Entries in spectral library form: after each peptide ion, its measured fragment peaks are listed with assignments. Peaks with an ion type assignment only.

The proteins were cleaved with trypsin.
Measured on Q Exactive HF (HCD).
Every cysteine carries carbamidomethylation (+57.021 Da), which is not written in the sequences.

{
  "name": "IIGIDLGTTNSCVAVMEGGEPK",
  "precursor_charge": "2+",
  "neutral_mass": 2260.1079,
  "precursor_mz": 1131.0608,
  "mz_values": [199.180, 226.154, 227.175, 244.167, 284.198, 286.141, 331.143, 399.224, 487.253, 512.310, 598.288, 616.292, 747.335, 846.403, 917.444, 1016.518, 1176.526, 1263.580, 1377.627, 1478.654, 1579.701, 1636.718, 1637.731, 1864.825],
  "intensity_values": [65, 30, 46, 87, 89, 41, 16, 74, 53, 52, 18, 40, 100, 41, 91, 21, 52, 29, 37, 52, 27, 64, 92, 26],
  "annotation": ["a2", "y2-18", "b2", "y2", "b3", "int. GID", "int. CVA", "int. IGID", "y5", "b5", "y6-18", "y6", "y7", "y8", "y9", "y10", "y11", "y12", "y13", "y14", "y15", "y16", "y16 iso1", "y18"]
}
Estimated confidence: 0.99